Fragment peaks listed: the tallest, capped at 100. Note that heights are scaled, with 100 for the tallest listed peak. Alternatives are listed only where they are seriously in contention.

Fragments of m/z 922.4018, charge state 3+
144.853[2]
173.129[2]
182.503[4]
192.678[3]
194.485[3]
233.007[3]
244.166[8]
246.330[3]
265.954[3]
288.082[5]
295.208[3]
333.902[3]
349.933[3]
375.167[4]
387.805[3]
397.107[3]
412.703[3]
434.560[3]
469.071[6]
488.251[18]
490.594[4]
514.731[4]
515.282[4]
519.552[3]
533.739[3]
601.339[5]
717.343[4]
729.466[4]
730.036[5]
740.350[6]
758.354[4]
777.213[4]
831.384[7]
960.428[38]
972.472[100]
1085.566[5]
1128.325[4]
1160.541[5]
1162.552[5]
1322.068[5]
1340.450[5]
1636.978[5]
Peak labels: 244.166 is y2+; 515.282 is y5+; 717.343 is y7+; 831.384 is y8+; 960.428 is y9+; 1160.541 is y11+; 375.167 is b3+; 488.251 is b4+; 601.339 is b5+; 288.082 is int. DGD
Assignment: NPYLLSEEEDGDGDASIENSDAEAPK [highly likely, 90%]
PTMs: none | Calculated monoisotopic mass: 2764.1835 Da | Matched intensity: 31% | Cleavages seen: 9 of 25 | Precursor neutral mass: 2764.184 Da | Stretches of unproven order: N1-Y3, S6-A15, S16-I17, S20-D21, A22-A24, P25-K26

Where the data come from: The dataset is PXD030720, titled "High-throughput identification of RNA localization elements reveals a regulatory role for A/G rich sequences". This sample is of Mus musculus origin. Sample details: material: RNA pull-down eluate from differentiated neuronal cell lysate; extract: desthiobiotinylated RNA affinity purification. Peptides were generated by digestion with trypsin. Which instrument? Q Exactive HF. Where isotope peaks gave a fragment's charge, it was converted to its singly charged m/z.